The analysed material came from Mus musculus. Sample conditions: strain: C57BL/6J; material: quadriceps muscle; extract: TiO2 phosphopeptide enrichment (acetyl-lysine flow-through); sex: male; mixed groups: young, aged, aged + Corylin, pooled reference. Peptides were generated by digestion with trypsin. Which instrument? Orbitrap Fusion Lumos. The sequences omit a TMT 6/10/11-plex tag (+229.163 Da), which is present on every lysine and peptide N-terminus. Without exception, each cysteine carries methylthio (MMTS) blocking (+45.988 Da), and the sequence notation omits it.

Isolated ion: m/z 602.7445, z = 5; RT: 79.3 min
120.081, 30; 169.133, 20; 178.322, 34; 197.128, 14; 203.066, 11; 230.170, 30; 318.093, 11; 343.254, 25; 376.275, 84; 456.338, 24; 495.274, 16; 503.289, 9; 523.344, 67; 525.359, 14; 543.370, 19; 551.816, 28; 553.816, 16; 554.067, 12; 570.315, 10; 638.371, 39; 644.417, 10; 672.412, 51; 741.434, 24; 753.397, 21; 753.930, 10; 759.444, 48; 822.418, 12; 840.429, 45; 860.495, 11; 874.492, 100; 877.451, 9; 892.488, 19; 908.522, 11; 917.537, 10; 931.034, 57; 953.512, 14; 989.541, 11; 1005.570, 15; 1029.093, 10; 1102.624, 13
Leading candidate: ILSESPPPARLDIQ(+0.98)LPVISDDFK
Confidence in the match: 0.50
Other possibilities: anything else - 0.50
Observed mass: 3008.686 Da
Peak assignments: y1 = 376.28 | y2 = 523.34 | y3 = 638.37 | y4 = 753.40 | y5 = 840.43 | y6 = 953.51 | b1 = 343.25 | b2 = 456.34 | b3 = 543.37 | b4 = 672.41 | b5 = 759.44 | b14 2+ = 874.49 | b15 2+ = 931.03 | b17 2+ = 1029.09 | y5-H2O = 822.42 | b3-H2O = 525.36 | b5-H2O = 741.43 | a4 = 644.42 | internal PV-CO = 169.13 | internal PV = 197.13 | internal SD = 203.07 | internal SDD = 318.09 | F immonium = 120.08 | intact tag = 230.17